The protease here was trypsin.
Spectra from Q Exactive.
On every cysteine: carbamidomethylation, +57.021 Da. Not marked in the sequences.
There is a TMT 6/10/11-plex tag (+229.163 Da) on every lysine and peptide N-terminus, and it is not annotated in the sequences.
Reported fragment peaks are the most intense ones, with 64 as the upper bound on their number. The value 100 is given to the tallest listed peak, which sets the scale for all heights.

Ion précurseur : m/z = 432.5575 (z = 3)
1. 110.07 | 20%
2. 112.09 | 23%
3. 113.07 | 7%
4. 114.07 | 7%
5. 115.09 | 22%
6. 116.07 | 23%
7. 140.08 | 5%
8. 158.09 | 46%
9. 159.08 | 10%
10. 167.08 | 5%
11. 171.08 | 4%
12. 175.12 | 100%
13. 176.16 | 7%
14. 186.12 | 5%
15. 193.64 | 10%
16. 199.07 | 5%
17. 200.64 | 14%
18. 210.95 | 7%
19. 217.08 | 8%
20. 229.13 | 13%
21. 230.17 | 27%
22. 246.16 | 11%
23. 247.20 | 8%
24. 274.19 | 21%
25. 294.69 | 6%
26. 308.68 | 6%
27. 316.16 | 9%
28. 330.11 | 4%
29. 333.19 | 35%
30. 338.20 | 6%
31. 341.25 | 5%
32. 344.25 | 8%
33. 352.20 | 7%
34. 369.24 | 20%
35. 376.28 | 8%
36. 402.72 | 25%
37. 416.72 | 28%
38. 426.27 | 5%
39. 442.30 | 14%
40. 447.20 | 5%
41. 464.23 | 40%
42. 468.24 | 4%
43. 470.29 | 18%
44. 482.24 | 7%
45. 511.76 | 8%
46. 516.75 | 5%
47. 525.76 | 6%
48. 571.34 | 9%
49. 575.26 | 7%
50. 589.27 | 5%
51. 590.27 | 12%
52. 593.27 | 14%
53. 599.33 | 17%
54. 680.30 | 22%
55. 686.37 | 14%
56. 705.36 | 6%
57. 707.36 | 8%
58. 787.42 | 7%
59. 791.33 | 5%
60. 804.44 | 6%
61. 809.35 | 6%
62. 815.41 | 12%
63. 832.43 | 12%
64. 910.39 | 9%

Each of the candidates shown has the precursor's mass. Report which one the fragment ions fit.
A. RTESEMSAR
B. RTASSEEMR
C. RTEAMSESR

A, namely RTESEMSAR.

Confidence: near certain, 99%
Peaks accounted for:
mz,ion
112.09,Imm-R-17
158.09,y1-17
159.08,internal SA
175.12,y1
193.64,b1^2
199.07,internal ES-18
217.08,internal ES
229.13,y2-17
230.17,cleaved tag
246.16,y2
308.68,b3^2
316.16,y3-17
333.19,y3
352.20,b4^2
416.72,b5^2
447.20,y4-17
464.23,y4
470.29,b2-17
482.24,b6^2
516.75,b7-18^2
525.76,b7^2
575.26,y5-18
593.27,y5
599.33,b3-17
680.30,y6
686.37,b4-17
791.33,y7-18
804.44,a5
809.35,y7
815.41,b5-17
832.43,b5
910.39,y8